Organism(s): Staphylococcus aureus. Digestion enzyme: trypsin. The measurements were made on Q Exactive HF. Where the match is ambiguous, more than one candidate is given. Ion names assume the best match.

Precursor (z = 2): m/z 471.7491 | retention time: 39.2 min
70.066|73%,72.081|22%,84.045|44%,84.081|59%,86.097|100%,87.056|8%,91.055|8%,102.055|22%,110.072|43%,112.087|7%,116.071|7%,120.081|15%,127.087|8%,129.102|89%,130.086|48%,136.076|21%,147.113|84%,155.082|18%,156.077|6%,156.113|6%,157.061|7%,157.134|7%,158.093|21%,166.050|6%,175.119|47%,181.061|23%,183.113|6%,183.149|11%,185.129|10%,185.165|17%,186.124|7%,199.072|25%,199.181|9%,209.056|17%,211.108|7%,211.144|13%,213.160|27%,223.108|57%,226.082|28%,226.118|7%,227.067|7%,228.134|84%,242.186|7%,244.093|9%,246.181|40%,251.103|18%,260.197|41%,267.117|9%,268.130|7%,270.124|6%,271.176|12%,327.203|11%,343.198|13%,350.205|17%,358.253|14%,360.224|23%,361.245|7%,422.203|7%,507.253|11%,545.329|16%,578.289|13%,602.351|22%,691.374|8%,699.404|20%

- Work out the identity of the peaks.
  {"y1 +K": 147.11, "y2 +L": 260.20, "y3 +T": 361.25, "y5 +PS": 545.33, "y6 +G": 602.35, "y7 +P": 699.40, "y7^2": 350.21, "b2 +EN": 244.09, "y1-H2O": 129.10, "y1-NH3": 130.09, "y2-H2O": 242.19, "b2-H2O": 226.08, "b2-NH3": 227.07, "a1": 102.06, "imm(P)": 70.07, "imm(E-H2O)": 84.05, "imm(K-NH3)": 84.08, "imm(L/I)": 86.10, "imm(N)": 87.06}

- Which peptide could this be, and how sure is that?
  1) ENPGPSTLK [99%]

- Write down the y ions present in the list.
  y1, y2, y3, y5, y6 and y7.